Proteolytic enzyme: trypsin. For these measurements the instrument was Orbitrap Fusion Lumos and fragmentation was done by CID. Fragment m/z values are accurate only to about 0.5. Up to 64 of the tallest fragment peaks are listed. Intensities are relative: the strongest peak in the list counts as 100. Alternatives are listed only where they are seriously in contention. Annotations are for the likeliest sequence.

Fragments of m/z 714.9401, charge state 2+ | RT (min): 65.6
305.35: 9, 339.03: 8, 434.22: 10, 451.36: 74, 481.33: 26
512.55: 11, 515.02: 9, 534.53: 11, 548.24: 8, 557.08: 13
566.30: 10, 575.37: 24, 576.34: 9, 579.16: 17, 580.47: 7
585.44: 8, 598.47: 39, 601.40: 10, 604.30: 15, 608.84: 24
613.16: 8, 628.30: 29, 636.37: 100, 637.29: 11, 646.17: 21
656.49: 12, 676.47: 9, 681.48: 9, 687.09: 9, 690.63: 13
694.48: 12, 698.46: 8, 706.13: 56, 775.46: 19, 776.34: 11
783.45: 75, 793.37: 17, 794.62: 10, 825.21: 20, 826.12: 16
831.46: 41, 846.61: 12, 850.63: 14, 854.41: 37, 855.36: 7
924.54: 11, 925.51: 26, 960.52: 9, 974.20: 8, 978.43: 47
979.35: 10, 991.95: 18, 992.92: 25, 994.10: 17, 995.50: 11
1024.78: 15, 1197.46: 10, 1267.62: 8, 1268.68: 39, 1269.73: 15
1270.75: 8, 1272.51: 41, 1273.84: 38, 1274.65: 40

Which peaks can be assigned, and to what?
434.22 [b1] | 451.36 [y1] | 580.47 [y2-H2O] | 598.47 [y2] | 604.30 [b3] | 694.48 [y3-NH3] | 706.13 [p-H2O++] | 831.46 [b5] | 924.54 [y5] | 960.52 [b6-H2O] | 978.43 [b6] | 979.35 [b6 iso1] | 995.50 [y6]

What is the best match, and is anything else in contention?
(tmtpro)-EAVNLFK(tmtpro) [0.95]

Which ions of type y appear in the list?
y1, y2, y5 and y6.

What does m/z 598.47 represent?
m/z 598.47 corresponds to y2, i.e. the last 2 residues (FK), charge 1+.

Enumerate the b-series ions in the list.
b1, b3, b5 and b6.

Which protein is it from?
Rho guanine nucleotide exchange factor 28 (ARHGEF28, Q8N1W1), residues 960 to 966.